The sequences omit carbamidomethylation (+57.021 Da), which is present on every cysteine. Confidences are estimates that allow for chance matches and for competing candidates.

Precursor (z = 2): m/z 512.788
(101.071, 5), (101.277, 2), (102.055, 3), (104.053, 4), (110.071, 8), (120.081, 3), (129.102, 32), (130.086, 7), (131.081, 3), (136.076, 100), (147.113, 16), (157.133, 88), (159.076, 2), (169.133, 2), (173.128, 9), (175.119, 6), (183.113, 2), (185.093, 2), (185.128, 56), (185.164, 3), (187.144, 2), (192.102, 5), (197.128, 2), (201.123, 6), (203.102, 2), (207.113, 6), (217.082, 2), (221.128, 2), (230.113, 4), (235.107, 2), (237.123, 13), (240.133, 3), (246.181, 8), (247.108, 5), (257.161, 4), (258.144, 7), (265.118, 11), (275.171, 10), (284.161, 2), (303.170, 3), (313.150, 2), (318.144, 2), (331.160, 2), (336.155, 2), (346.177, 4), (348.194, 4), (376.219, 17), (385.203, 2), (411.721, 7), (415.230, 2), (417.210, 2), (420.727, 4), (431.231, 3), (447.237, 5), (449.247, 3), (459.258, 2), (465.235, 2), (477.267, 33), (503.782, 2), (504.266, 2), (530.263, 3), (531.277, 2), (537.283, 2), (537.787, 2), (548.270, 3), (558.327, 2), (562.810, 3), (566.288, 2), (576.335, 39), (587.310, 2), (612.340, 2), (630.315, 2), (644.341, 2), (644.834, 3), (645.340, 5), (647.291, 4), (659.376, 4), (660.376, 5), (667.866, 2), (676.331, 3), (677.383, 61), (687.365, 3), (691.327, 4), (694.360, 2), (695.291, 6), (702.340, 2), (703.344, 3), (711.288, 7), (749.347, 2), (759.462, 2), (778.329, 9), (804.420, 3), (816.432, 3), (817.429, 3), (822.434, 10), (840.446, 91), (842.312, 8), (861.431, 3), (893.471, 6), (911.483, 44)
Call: LAYTVTTQK
ID confidence: confident
Alternative assignments: nothing close
Chemical formula: C46H77N11O15
Monoisotopic mass: 1023.5601 Da
Intensity explained: 80%
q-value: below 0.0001
Stretches of unproven order: none
Labelled peaks: 101.07 Q immonium, 129.10 y1-H2O, 130.09 y1-NH3, 136.08 Y immonium, 147.11 y1, 157.13 a2, 173.13 int. TV-CO, 183.11 int. TV-H2O, 185.09 int. TT-H2O, 185.13 b2, 201.12 int. TV, 203.10 int. TT, 207.11 int. AY-CO, 230.11 int. TQ, 235.11 int. AY, 237.12 int. YT-CO, 247.11 int. YT-H2O, 257.16 y2-H2O, 258.14 y2-NH3, 265.12 int. YT, 275.17 y2, 313.15 int. TTQ-H2O, 318.14 int. AYT-H2O, 331.16 int. TTQ, 336.16 int. AYT, 348.19 b3, 376.22 y3, 411.72 y7-H2O++, 420.73 y7++, 431.23 b4-H2O, 447.24 y8-H2O++, 459.26 y4-H2O, 465.24 int. YTVT, 477.27 y4, 503.78 parent-H2O++, 558.33 y5-H2O, 576.34 y5, 659.38 y6-H2O, 677.38 y6, 822.43 y7-H2O, 840.45 y7, 861.43 b8-NH3, 893.47 y8-H2O, 911.48 y8

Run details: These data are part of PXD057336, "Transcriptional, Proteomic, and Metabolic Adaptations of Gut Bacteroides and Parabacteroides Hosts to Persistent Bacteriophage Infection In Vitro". The digest was prepared with trypsin. The spectra come from Orbitrap Exploris 480, and fragmentation was by HCD.